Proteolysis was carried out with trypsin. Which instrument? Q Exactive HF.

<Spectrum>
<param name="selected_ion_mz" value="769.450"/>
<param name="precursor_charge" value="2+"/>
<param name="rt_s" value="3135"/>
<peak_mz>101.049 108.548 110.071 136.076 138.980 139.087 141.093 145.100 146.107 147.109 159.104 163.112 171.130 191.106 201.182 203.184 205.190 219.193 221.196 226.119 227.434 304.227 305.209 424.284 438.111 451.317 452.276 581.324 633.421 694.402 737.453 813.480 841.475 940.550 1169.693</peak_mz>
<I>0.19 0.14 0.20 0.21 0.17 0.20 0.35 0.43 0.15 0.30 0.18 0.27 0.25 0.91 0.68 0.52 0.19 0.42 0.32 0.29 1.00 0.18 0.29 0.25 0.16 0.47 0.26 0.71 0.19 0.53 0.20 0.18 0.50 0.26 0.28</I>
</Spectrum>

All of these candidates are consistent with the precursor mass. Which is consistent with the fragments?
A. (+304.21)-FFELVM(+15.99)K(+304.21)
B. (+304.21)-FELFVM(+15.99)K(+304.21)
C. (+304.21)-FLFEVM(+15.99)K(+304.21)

B fits best.

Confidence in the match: 0.99
Fragment assignments: 305.209 = tag ion, 424.284 = a1, 451.317 = y1, 452.276 = b1, 581.324 = b2, 633.421 = y3-64, 694.402 = b3, 737.453 = prec-64^2, 813.480 = a4, 841.475 = b4, 940.550 = b5